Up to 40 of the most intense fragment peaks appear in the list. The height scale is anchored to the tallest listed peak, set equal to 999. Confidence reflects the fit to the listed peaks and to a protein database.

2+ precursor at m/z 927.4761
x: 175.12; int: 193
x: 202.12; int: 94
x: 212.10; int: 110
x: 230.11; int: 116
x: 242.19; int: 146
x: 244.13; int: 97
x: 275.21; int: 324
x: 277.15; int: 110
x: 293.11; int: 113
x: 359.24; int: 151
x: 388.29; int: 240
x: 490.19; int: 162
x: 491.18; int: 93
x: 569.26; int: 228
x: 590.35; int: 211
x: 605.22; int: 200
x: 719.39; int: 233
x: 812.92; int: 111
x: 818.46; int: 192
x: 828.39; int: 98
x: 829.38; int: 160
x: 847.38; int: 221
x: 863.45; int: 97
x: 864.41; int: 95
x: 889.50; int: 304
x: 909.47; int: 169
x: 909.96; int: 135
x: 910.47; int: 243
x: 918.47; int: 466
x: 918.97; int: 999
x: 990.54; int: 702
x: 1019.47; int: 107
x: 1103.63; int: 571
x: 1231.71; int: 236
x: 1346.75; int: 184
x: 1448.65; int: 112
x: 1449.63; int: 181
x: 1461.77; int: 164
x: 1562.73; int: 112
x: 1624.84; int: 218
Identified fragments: 275.21 -> y2, 388.29 -> y3, 590.35 -> y5, 719.39 -> y6, 818.46 -> y7, 889.50 -> y8, 990.54 -> y9, 1103.63 -> y10, 1231.71 -> y11, 1346.75 -> y12, 1461.77 -> y13, 1624.84 -> y14, 812.92 -> y14^2, 863.45 -> y15^2, 230.11 -> b2, 864.41 -> b7, 212.10 -> b2-H2O, 490.19 -> b4-H2O, 605.22 -> b5-H2O, 847.38 -> b7-NH3, 1019.47 -> b9-NH3, 1448.65 -> b13-H2O, 1449.63 -> b13-NH3, 202.12 -> a2, 918.47 -> prec-H2O^2, 918.97 -> prec-NH3^2, 242.19 -> KL internal, 244.13 -> DK internal
Best candidate: QTYDDKLTAVESDLKK
Confidence: confident, 99%
Modifications: none; Molecular formula: C80H132N20O30; Theoretical neutral mass: 1852.9418 Da; Share of listed intensity explained: 79%; Organism: Homo sapiens

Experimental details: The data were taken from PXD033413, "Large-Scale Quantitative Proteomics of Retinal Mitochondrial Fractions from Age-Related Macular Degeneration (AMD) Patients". The sample derives from Homo sapiens. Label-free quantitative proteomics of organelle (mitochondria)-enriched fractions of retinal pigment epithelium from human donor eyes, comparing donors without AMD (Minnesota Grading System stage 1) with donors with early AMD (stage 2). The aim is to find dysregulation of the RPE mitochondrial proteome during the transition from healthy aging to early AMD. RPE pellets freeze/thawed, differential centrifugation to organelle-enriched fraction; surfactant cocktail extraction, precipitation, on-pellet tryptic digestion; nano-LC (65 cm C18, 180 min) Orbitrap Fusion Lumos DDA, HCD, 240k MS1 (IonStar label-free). Sample conditions: material: retinal pigment epithelium, organelle-enriched fraction; clinical group: no AMD (Minnesota Grading System stage 1). Cleaved with trypsin. Run on Orbitrap Fusion Lumos.